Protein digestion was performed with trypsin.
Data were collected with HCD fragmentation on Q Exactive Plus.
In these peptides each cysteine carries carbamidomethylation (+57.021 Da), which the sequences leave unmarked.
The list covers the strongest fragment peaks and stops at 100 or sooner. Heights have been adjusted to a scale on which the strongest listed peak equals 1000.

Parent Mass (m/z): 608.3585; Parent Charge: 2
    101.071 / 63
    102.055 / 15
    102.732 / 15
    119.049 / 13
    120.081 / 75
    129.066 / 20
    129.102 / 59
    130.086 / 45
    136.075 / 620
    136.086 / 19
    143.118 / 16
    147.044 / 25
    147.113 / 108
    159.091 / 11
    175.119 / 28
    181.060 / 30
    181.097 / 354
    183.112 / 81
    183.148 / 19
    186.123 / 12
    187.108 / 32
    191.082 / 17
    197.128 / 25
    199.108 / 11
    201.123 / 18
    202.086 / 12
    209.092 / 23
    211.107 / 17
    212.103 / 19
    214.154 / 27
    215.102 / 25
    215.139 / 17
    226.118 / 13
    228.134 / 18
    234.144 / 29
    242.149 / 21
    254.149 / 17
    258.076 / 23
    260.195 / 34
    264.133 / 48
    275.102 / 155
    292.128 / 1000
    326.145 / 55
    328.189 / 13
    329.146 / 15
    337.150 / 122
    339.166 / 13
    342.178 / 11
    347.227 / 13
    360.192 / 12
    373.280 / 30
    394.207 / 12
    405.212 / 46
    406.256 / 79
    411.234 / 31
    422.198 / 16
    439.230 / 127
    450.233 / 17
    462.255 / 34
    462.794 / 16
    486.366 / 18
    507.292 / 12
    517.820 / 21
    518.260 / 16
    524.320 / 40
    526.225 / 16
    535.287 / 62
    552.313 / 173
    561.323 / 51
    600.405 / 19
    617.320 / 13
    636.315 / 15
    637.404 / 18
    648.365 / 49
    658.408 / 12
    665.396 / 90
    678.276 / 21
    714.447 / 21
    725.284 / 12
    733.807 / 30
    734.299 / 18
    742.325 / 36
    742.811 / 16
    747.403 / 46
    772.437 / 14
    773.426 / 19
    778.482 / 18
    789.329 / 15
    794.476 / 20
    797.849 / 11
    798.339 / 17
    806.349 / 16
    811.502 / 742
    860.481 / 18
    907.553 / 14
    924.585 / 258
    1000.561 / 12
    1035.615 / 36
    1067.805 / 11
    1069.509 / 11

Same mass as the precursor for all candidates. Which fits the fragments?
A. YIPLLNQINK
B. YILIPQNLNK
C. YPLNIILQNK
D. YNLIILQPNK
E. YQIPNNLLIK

Answer: E
Matched b and y ion counts: 1 for A, 1 for B, 1 for C, 1 for D and 12 for E.

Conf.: 0.99
Peak labels: 101.071 (immonium Q) | 129.102 (y1-H2O) | 130.086 (y1-NH3) | 136.075 (immonium Y) | 147.113 (y1) | 212.103 (internal PN) | 214.154 (internal QI-CO) | 228.134 (internal NL) | 242.149 (internal QI) | 260.195 (y2) | 264.133 (a2) | 275.102 (b2-NH3) | 292.128 (b2) | 326.145 (internal PNN) | 342.178 (internal NNL) | 373.280 (y3) | 405.212 (b3) | 406.256 (y7 2+) | 439.230 (internal IPNN) | 462.794 (y8 2+) | 486.366 (y4) | 552.313 (internal PNNLL) | 600.405 (y5) | 665.396 (internal PNNLLI) | 714.447 (y6) | 794.476 (y7-NH3) | 811.502 (y7) | 907.553 (y8-NH3) | 924.585 (y8) | 1035.615 (y9-NH3)